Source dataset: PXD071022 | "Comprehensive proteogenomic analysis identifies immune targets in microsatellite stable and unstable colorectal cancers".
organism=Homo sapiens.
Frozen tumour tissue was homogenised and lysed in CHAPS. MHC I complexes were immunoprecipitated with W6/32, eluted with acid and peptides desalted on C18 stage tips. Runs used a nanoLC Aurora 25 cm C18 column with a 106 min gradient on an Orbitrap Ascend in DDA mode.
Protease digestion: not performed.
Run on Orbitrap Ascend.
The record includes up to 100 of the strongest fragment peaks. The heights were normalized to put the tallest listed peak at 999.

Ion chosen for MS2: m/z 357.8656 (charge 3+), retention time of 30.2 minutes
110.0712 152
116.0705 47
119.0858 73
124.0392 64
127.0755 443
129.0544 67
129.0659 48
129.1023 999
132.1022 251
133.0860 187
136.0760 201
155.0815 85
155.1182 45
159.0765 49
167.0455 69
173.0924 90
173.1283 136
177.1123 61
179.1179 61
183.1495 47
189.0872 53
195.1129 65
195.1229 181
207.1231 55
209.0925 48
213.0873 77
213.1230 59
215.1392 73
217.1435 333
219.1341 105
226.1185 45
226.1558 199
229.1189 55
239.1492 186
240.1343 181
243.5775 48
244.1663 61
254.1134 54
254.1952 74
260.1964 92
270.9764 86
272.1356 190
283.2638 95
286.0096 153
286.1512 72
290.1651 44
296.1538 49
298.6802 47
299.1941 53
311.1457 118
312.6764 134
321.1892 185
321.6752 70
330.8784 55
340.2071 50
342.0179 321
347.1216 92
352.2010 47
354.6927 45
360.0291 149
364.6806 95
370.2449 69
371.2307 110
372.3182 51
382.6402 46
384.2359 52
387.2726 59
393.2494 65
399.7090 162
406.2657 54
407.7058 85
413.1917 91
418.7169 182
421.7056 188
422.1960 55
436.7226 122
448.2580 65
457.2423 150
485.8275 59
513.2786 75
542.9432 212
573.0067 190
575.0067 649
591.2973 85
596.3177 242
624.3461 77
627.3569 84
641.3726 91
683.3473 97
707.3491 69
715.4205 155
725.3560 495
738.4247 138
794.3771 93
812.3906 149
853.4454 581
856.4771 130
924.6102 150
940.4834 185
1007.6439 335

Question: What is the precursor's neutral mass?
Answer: 1070.575 Da, where the mass equals 3 times (m/z − 1.00728).

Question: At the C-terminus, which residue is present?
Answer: Leucine or isoleucine, L/I.

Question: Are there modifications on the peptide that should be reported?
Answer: The answer is no.

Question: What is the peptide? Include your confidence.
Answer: KEIRNPDSL
Match confidence: confident, 98%

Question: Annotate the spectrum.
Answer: 132.1022: y1, 219.1341: y2, 371.2307: b3, 641.3726: b5, 321.1892: b5++, 738.4247: b6, 853.4454: b7, 940.4834: b8, 683.3473: y6-H2O, 240.1343: b2-H2O, 177.1123: b3-H2O++, 624.3461: b5-NH3, 312.6764: b5-NH3++, 418.7169: b7-NH3++

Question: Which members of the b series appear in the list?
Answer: b3, b5, b6, b7 and b8.

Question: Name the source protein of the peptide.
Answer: Protein KRI1 homolog (KRI1, Q8N9T8), residues 210 to 218.